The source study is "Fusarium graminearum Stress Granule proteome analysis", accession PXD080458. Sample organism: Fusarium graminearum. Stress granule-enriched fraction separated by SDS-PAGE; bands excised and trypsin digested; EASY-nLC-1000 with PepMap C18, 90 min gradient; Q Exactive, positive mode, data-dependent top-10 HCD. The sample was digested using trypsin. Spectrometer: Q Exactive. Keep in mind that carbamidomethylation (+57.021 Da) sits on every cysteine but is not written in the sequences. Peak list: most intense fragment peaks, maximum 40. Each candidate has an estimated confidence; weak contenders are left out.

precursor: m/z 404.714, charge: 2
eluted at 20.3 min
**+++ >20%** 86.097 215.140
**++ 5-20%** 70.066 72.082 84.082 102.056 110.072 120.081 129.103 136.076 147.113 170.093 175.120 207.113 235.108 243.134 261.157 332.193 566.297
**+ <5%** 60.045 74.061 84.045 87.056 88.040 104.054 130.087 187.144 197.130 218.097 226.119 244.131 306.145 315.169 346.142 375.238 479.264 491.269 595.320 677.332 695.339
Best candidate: LESFANK (confidence 0.99)
Share of listed intensity explained: 78%
Bonds covered: 6 of 6
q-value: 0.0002
Protein match: Holocytochrome c-type synthase (FUG_LOCUS318432, A0A2H3G0E0)
Location: 184-190
Taxon: Gibberella zeae
Observed mass: 807.413 Da
Residues the ladder does not order: none
Marked peaks: Imm-S at 60.045 | Imm-E-H2O at 84.045 | Imm-K-NH3 at 84.082 | Imm-L/I at 86.097 | Imm-N at 87.056 | Imm-E at 102.056 | Imm-F at 120.081 | y1-H2O at 129.103 | y1-NH3 at 130.087 | y1 at 147.113 | internal-SF-CO at 207.113 | a2 at 215.140 | internal-SF at 235.108 | b2 at 243.134 | y2-NH3 at 244.131 | y2 at 261.157 | internal-SFA at 306.145 | y3-NH3 at 315.169 | y3 at 332.193 | y4 at 479.264 | y5 at 566.297 | y6-H2O at 677.332 | y6 at 695.339